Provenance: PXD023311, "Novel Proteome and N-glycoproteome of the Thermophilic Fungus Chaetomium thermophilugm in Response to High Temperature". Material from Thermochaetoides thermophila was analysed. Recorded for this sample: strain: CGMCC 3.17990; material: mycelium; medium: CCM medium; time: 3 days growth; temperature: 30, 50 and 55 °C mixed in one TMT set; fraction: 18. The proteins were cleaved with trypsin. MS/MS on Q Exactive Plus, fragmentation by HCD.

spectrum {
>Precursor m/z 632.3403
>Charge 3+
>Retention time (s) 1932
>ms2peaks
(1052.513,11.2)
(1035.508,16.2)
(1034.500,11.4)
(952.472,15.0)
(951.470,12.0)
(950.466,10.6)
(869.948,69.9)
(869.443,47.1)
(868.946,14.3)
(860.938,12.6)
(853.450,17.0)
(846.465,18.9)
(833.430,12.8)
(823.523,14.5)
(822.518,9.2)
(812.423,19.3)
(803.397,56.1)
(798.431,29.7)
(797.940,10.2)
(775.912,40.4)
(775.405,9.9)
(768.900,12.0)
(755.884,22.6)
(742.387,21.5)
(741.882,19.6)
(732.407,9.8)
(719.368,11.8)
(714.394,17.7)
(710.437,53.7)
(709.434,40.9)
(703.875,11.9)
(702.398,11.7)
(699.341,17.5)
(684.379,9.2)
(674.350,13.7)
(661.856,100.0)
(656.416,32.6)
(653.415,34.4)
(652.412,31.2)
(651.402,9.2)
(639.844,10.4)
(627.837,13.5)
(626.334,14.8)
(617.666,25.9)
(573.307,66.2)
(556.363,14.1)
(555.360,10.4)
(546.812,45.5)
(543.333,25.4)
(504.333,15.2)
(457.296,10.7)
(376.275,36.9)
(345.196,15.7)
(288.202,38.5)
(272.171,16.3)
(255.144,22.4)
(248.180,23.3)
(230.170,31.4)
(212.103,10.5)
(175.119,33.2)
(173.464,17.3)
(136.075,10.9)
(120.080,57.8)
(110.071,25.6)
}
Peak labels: none
Likeliest peptide: unidentified